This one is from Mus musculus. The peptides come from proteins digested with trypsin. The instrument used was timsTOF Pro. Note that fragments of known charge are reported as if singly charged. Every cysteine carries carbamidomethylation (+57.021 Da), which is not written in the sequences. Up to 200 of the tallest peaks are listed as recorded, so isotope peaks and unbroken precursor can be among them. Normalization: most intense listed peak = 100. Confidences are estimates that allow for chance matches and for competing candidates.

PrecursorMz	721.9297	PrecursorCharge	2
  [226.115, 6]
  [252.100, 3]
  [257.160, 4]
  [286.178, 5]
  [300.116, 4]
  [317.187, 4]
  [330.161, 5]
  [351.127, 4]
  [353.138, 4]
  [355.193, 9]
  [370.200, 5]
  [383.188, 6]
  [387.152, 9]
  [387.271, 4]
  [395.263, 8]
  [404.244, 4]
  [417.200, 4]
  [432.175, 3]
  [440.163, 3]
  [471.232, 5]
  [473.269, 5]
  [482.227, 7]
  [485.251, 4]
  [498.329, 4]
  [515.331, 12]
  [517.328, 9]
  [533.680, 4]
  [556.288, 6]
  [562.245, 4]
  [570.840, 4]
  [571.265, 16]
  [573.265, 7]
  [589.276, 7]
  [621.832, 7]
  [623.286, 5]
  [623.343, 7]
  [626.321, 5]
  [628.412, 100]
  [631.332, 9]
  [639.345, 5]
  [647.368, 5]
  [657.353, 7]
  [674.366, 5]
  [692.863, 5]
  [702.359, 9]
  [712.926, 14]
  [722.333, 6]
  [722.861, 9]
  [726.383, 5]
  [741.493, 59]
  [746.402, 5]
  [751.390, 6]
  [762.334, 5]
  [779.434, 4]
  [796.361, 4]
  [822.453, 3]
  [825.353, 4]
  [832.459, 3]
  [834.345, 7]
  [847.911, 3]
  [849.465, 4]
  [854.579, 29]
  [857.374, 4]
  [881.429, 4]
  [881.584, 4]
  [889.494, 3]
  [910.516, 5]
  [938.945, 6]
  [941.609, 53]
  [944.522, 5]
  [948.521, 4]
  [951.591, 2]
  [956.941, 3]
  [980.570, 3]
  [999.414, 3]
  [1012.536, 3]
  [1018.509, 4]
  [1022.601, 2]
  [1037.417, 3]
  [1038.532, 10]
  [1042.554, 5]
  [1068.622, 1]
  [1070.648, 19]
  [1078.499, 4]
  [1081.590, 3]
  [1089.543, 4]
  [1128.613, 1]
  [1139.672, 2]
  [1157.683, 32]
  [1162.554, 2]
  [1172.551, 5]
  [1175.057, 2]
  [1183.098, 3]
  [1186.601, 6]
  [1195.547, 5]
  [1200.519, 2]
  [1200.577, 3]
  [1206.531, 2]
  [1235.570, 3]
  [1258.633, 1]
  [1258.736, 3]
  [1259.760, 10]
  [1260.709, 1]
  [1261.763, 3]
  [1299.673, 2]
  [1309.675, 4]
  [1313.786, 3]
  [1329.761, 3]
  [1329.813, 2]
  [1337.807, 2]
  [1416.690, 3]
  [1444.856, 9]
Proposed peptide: LATSESLILQLVR
Confidence: confident, 99%
Other candidates: -
Modified residues: none
Chemical formula: C64H115N17O20
Precursor mass error: -3.9 ppm
Bond coverage: 10 of 12
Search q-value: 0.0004
Order not shown by the fragments: L11-R13
Fragment ions:
628.412: y5
741.493: y6
941.609: y8
1157.683: y10
854.579: y7
1070.648: y9
571.265: b6-H2O
712.926: precursor-H2O^2
515.331: y4
702.359: b7
355.193: b4-H2O
589.276: b6
674.366: a7
286.178: b3
910.516: b9-H2O
387.271: y3
570.840: y10-NH3^2
257.160: y2-NH3
1258.736: y11
1329.761: y12
1139.672: y10-H2O